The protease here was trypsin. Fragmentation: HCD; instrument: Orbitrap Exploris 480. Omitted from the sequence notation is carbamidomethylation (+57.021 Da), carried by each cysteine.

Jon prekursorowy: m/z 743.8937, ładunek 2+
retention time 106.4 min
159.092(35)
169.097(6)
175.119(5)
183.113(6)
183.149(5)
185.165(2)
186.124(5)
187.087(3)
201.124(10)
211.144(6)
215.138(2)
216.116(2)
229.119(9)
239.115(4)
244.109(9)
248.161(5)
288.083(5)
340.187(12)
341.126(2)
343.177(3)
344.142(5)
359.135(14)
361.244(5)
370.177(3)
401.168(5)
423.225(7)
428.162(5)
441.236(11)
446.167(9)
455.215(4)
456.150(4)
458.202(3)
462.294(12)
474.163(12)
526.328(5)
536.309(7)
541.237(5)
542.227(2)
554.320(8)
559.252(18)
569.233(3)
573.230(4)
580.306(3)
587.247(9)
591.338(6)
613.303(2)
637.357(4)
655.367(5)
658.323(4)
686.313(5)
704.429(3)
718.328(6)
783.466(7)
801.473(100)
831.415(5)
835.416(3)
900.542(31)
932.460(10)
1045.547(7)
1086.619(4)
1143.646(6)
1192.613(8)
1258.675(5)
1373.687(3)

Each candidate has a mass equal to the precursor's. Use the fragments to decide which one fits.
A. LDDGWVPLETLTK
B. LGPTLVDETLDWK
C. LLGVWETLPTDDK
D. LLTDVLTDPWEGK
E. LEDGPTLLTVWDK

Choice A, LDDGWVPLETLTK. Matching the b and y ions to the spectrum gives 16 for A, 1 for B, 1 for C, 1 for D and 1 for E.

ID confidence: 99%
Peak labels: 801.47 y7 | 159.09 immonium W | 900.54 y8 | 559.25 a5 | 359.14 internal-DGW | 340.19 internal-PLE | 462.29 y4 | 474.16 internal-DDGW | 441.24 internal-PLET | 201.12 a2 | 229.12 b2 | 244.11 internal-GW | 587.25 b5 | 554.32 internal-PLETL | 783.47 y7-H2O | 591.34 y5 | 211.14 internal-PL | 1143.65 y10 | 248.16 y2 | 344.14 b3 | 1258.68 y11 | 655.37 internal-PLETLT | 401.17 b4 | 686.31 b6 | 288.08 internal-DDG | 361.24 y3 | 183.15 internal-PL-CO | 1086.62 y9 | 658.32 a6 | 704.43 y6 | 458.20 internal-DGWV | 1373.69 y12 | 343.18 internal-GWV | 569.23 b5-H2O | 215.14 internal-TL